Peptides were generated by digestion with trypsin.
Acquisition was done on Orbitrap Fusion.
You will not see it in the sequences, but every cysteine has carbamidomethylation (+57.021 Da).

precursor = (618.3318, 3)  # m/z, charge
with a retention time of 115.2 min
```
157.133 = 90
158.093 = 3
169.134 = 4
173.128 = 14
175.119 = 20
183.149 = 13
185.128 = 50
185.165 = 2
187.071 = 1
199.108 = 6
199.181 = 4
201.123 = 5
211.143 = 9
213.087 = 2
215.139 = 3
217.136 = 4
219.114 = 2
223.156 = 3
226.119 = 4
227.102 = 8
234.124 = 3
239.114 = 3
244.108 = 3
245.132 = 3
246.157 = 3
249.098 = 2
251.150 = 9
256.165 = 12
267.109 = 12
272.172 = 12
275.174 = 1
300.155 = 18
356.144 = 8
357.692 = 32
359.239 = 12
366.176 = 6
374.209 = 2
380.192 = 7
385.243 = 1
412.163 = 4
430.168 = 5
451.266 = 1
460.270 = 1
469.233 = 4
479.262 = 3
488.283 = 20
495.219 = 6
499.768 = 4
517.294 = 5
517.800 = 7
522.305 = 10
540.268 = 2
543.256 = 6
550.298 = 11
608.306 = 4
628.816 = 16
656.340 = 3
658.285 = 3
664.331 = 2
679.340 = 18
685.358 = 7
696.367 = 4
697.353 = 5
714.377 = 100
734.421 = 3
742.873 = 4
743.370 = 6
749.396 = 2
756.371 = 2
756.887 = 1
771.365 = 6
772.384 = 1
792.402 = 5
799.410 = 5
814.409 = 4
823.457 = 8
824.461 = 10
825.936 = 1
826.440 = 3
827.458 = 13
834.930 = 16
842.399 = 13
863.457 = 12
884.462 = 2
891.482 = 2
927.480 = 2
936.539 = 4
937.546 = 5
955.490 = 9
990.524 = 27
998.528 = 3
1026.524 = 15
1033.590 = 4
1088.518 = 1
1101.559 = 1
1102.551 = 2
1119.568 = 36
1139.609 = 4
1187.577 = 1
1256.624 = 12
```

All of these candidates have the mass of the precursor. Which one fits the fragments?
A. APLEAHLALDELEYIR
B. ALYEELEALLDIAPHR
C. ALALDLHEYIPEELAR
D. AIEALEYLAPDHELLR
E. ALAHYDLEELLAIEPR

(C)
Matched b and y ion counts: 4 for A, 4 for B, 22 for C, 4 for D and 7 for E.

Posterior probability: 0.99
Matched peaks:
* 175.119 = y1
* 246.157 = y2
* 359.239 = y3
* 488.283 = y4
* 714.377 = y6
* 357.692 = y6(2+)
* 827.458 = y7
* 990.524 = y8
* 1119.568 = y9
* 1256.624 = y10
* 628.816 = y10(2+)
* 685.358 = y11(2+)
* 742.873 = y12(2+)
* 799.410 = y13(2+)
* 834.930 = y14(2+)
* 891.482 = y15(2+)
* 185.128 = b2
* 256.165 = b3
* 734.421 = b7
* 863.457 = b8
* 1026.524 = b9
* 1139.609 = b10
* 158.093 = y1-NH3
* 696.367 = y6-H2O
* 697.353 = y6-NH3
* 1101.559 = y9-H2O
* 157.133 = a2
* 998.528 = a9
* 183.149 = int(IP-CO)
* 199.108 = int(PE-CO)
* 211.143 = int(IP)
* 223.156 = int(LH-CO)
* 227.102 = int(PE)
* 239.114 = int(HE-CO)
* 249.098 = int(HE-H2O)
* 251.150 = int(LH)
* 267.109 = int(HE)
* 300.155 = int(ALD)
* 356.144 = int(PEE)
* 366.176 = int(DLH)
* 374.209 = int(YIP)
* 380.192 = int(LHE)
* 412.163 = int(HEY-H2O)
* 430.168 = int(HEY)
* 479.262 = int(LDLH)
* 495.219 = int(DLHE)
* 540.268 = int(PEELA)
* 543.256 = int(LHEY)
* 743.370 = y12(2+) iso1